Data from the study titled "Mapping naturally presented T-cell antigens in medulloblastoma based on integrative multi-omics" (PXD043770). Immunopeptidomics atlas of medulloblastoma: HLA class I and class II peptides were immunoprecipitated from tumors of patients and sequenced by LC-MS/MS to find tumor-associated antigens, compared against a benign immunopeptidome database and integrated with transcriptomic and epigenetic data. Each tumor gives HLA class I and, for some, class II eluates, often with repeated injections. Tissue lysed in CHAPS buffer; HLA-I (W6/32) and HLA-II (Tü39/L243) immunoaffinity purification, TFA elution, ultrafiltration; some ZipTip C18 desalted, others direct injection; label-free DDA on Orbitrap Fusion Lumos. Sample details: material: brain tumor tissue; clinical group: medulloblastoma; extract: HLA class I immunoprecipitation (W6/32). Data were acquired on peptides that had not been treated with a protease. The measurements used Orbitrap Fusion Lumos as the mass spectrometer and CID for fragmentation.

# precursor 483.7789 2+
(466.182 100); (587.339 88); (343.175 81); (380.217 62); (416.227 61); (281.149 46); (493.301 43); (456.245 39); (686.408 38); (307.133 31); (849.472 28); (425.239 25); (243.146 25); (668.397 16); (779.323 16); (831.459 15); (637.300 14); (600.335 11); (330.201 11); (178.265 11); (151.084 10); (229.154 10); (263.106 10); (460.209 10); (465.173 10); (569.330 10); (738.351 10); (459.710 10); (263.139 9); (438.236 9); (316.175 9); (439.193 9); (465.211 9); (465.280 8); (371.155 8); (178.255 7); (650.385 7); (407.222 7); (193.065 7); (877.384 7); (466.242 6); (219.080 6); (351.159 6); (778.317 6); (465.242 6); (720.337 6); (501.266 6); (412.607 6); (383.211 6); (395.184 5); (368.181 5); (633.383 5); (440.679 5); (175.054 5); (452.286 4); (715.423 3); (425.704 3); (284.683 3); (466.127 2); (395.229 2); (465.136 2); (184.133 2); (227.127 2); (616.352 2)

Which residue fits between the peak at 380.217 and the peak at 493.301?
gap=113.084; residue=leucine or isoleucine (L/I); residue mass=113.084

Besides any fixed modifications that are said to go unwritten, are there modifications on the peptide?
None.

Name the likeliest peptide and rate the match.
TTATVIVYV
Confidence: 0.99

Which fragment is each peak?
ion	m/z
y2	281.149
y3	380.217
y4	493.301
b6	587.339
b7	686.408
b8	849.472
y2-H2O	263.139
b5-H2O	456.245
b6-H2O	569.330
b7-H2O	668.397
b8-H2O	831.459

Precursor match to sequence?
The m/z calculates to 483.7790, so the error is -0.1 ppm.